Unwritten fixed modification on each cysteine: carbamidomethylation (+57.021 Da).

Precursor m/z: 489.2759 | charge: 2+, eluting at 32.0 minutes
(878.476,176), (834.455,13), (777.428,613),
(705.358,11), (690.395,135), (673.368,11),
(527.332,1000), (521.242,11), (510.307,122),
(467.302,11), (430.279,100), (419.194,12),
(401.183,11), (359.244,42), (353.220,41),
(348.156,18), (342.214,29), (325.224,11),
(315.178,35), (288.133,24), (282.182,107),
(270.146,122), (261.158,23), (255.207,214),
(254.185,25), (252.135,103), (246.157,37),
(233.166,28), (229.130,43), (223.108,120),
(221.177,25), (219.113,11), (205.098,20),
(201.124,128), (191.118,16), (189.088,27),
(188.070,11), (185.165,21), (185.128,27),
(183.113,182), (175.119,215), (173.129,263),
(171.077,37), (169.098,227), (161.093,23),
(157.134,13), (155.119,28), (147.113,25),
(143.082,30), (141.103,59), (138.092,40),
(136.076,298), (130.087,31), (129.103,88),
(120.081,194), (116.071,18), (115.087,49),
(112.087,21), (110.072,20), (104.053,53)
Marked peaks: R-NH3 immonium = 112.09, Y immonium = 136.08, internal-PA-CO = 141.10, internal-AI-CO = 157.13, internal-TS-CO = 161.09, internal-PA = 169.10, internal-TS-H2O = 171.08, a(2) = 173.13, y(1) = 175.12, b(2)-H2O = 183.11, internal-AI = 185.13, internal-TS = 189.09, b(2) = 201.12, y(2)-NH3 = 229.13, y(2) = 246.16, b(3)-H2O = 270.15, internal-PAI = 282.18, y(3)-NH3 = 342.21, internal-SYP = 348.16, internal-PAIA = 353.22, y(3) = 359.24, internal-SYPA = 419.19, y(4) = 430.28, y(5)-NH3 = 510.31, y(5) = 527.33, y(6)-NH3 = 673.37, y(6) = 690.40, y(7) = 777.43, y(8) = 878.48
Candidate peptides:
1) VTSYPAIAR 99%
Modifications: none | Matched intensity: 76% | Neutral mass: 976.537 Da | Order not fixed by the main ion series: none

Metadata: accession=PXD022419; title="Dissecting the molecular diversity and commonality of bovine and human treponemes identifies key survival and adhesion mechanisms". Sample conditions: material: cell pellet. Proteins were subjected to digestion with trypsin. For these measurements the instrument was Q Exactive.